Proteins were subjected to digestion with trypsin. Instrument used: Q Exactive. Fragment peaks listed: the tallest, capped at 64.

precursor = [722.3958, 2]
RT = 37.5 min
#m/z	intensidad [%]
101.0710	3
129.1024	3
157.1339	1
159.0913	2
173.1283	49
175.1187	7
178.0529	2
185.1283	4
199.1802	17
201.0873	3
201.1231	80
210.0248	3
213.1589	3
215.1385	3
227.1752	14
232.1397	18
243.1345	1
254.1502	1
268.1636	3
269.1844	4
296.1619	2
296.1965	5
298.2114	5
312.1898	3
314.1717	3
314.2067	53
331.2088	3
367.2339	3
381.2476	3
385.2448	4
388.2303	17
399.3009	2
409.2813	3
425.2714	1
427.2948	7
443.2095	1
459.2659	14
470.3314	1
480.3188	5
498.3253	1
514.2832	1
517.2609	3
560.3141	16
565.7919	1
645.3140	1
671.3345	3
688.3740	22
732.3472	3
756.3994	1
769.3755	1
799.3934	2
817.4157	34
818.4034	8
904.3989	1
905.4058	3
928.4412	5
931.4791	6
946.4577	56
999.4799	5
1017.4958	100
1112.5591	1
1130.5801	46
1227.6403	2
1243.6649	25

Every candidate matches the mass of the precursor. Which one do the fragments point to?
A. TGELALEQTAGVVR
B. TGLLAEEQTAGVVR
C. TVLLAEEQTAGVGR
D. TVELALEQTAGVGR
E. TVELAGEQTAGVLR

It's C: TVLLAEEQTAGVGR.

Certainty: 99%
Assignments: immonium Q 101.0710, internal LA-CO 157.1339, a2 173.1283, y1 175.1187, internal LA 185.1283, internal LL-CO 199.1802, internal AE 201.0873, b2 201.1231, internal VL 213.1589, internal LL 227.1752, y2 232.1397, internal LAE-H2O 296.1619, b3-H2O 296.1965, internal LLA 298.2114, internal LAE 314.1717, b3 314.2067, y3 331.2088, y4 388.2303, b4-H2O 409.2813, b4 427.2948, internal LAEE 443.2095, y5 459.2659, a5 470.3314, b5-H2O 480.3188, b5 498.3253, y6 560.3141, y11^2+ 565.7919, y7 688.3740, y8 817.4157, y9-H2O 928.4412, y9 946.4577, y10-H2O 999.4799, y10 1017.4958, y11-H2O 1112.5591, y11 1130.5801, y12 1243.6649